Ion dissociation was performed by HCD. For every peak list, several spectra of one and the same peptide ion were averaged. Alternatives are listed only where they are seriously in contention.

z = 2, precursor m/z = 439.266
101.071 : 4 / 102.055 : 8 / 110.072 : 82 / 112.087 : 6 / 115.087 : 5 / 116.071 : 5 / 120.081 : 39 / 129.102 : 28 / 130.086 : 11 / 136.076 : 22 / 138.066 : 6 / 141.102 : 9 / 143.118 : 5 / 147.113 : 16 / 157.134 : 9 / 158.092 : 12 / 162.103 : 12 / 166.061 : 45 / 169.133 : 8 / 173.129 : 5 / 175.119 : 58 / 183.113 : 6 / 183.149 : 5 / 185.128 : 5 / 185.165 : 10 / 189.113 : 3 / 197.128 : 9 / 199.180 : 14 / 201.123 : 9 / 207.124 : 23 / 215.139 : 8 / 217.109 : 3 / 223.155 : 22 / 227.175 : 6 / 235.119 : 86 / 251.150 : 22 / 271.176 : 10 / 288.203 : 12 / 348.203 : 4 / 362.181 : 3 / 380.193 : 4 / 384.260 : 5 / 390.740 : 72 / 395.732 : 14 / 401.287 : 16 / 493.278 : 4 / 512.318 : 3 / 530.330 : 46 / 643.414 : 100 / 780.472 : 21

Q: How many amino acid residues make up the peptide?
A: It has 7 residues.

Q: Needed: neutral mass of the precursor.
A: Mass (neutral) 876.517 Da, computed as (m/z − 1.00728) × 2.

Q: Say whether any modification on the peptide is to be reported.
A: Negative.

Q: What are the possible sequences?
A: PHLELLR
Posterior probability: 0.99

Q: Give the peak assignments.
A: 102.055: imm E; 110.072: imm H; 112.087: imm R-NH3; 158.092: y1-NH3; 175.119: y1; 199.180: int(LL-CO); 207.124: a2; 217.109: b2-H2O; 223.155: int(HL-CO); 227.175: int(LL); 235.119: b2; 251.150: int(HL); 271.176: y2-NH3; 288.203: y2; 348.203: b3; 362.181: int(HLE-H2O); 380.193: int(HLE); 384.260: y3-NH3; 390.740: y6 2+; 401.287: y3; 493.278: int(HLEL); 512.318: y4-H2O; 530.330: y4; 643.414: y5; 780.472: y6

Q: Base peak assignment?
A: The m/z 643.414 peak is y5, meaning the last 5 residues (LELLR), charge 1+.